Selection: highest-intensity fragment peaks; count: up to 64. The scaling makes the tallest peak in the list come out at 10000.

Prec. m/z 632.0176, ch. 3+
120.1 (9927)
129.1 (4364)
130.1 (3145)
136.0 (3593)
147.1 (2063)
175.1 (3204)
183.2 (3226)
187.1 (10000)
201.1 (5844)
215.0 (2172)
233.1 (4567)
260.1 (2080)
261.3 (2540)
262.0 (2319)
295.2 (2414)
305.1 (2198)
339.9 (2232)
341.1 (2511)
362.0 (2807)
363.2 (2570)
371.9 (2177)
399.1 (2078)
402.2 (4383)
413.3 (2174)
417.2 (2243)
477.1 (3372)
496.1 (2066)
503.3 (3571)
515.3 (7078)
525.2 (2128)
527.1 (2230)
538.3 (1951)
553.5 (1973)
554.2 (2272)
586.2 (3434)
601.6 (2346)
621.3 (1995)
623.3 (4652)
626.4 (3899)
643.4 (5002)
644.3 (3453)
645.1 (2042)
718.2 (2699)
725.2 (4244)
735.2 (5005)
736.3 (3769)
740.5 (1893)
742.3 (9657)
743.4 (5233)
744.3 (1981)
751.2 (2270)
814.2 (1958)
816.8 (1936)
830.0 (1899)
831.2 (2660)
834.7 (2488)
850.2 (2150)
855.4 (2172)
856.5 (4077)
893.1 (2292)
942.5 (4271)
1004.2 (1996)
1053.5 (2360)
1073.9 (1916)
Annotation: {"187.1": "a2", "120.1": "Imm-F", "742.3": "y6", "515.3": "y4", "743.4": "y6 isotope", "643.4": "y5", "402.2": "y3", "942.5": "y8", "586.2": "y10++", "477.1": "b8++", "175.1": "y1", "1053.5": "y9-NH3", "371.9": "y6++", "215.0": "b2", "855.4": "y7"}
Possible sequences:
1) DVFFLTTQSIVQLVQR: 0.99
Modifications: none | Formula: C87H140N22O25 | Mass error: -2.7 ppm | Matched intensity: 36% | Bond coverage: 9 of 15 | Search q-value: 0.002 | Protein: Acetyl-CoA carboxylase, isoform A (Acc, A1Z784) | Location: 1095-1110 | Stretches of unproven order: D1-V2, F3-T6, T7-Q8, V14-Q15

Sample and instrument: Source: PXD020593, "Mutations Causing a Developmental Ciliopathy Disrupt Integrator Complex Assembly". The study covers Drosophila melanogaster and Homo sapiens. The study identifies INTS13 germline variants in families with an oral-facial-digital ciliopathy and tests how they affect Integrator complex assembly. These runs are affinity pull-downs from nuclear extracts of S2 cells expressing tagged wild-type INTS13, the two patient-derived INTS13 variants, or INTS15, compared with control pull-downs, to identify co-purifying Integrator subunits. Proteolytic enzyme: trypsin. Spectrometer: Orbitrap Fusion. Low-resolution MS/MS; allow 0.5 m/z on fragment masses.